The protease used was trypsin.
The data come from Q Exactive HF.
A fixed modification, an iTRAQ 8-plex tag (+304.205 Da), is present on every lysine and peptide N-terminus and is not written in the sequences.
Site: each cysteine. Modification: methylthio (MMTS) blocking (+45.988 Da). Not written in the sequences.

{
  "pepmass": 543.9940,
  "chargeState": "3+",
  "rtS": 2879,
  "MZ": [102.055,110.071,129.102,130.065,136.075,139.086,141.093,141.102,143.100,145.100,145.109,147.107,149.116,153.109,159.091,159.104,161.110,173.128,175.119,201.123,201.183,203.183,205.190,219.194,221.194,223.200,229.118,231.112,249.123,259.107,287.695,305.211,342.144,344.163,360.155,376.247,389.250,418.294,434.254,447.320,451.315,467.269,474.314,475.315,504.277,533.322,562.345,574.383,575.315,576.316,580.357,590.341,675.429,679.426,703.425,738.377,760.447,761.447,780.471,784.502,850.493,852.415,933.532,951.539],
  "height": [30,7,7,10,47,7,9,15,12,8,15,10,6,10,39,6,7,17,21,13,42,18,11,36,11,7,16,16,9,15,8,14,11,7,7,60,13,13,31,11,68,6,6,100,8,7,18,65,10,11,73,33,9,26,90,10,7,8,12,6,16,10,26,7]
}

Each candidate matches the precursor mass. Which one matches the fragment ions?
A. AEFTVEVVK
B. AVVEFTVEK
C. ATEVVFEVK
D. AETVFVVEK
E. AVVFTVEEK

Choice B (AVVEFTVEK). Matched b and y ions stand at 2 for A, 10 for B, 4 for C, 5 for D and 5 for E.

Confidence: 99%
Marked peaks: 451.315 (y1) | 580.357 (y2) | 679.426 (y3) | 780.471 (y4) | 376.247 (b1) | 475.315 (b2) | 574.383 (b3) | 703.425 (b4) | 850.493 (b5) | 951.539 (b6) | 562.345 (y2-H2O) | 933.532 (b6-H2O) | 447.320 (a2) | 675.429 (a4) | 173.128 (int(TV-CO)) | 201.123 (int(TV)) | 229.118 (int(VE)) | 231.112 (int(FT-H2O)) | 249.123 (int(FT)) | 102.055 (immonium E) | 305.211 (intact tag)
Probable second peptide in the scan: EVGWNYADTIR (3+, m/z 543.29): 175.119 (y1) | 389.250 (y3) | 504.277 (y4) | 533.322 (b2) | 575.315 (y5) | 590.341 (b3) | 738.377 (y6) | 852.415 (y7)